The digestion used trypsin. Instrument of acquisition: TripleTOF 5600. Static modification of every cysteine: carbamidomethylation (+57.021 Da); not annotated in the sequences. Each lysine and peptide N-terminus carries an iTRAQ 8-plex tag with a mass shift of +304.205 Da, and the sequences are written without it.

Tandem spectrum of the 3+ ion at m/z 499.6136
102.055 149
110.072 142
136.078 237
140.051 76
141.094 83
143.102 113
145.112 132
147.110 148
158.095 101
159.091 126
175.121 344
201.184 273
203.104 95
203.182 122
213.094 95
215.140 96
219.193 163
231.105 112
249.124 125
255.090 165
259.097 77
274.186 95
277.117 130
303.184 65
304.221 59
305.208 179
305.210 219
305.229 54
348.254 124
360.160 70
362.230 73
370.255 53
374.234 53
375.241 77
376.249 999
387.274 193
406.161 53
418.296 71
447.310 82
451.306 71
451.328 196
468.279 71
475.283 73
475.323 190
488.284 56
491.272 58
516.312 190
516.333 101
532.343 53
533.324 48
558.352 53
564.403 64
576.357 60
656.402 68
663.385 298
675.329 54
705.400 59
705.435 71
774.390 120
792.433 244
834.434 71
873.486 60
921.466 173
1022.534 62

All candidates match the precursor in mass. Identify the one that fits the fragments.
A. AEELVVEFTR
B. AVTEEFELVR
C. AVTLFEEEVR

Selected: B, AVTEEFELVR. Number of matched b and y ions: 2 for A, 12 for B and 7 for C.

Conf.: very high
Ion assignments:
E immonium	102.055
y1-NH3	158.095
y1	175.121
y2	274.186
intact tag	305.210
a1	348.254
b1	376.249
y3	387.274
int EEF	406.161
b2	475.323
y4	516.312
b3-H2O	558.352
b3	576.357
y5	663.385
b4	705.400
y6	792.433
y7	921.466
y8	1022.534